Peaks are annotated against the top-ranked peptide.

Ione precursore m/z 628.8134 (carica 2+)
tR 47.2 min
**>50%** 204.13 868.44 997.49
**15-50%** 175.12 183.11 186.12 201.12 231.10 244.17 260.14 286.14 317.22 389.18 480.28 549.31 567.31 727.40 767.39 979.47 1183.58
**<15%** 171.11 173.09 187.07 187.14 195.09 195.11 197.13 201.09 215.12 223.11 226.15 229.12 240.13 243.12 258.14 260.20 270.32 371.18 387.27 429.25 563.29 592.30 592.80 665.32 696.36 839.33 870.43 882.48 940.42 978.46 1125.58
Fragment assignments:
ion	m/z
y2	204.13
y3	317.22
y4	480.28
y7	767.39
y8	868.44
y9	997.49
y10	1125.58
y10^2+	563.29
b2	260.14
b3	389.18
b8	940.42
y2-H2O	186.12
y9-H2O	979.47
b2-NH3	243.12
b3-H2O	371.18
internal LG	171.11
internal EA-CO	173.09
internal EA	201.09
internal ET	231.10
internal KE-H2O	240.13
internal KE	258.14
Best candidate: MKETSEAYLGK
Posterior probability: 99%
Also possible: none close
PTMs: none
Monoisotopic mass: 1255.6118 Da
Error: +0.3 ppm
Cleavages seen: 7 of 10
Observed mass: 1255.612 Da
Stretches of unproven order: S5-A7, G10-K11

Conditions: The peptides come from proteins digested with trypsin. For these measurements the instrument was Q Exactive.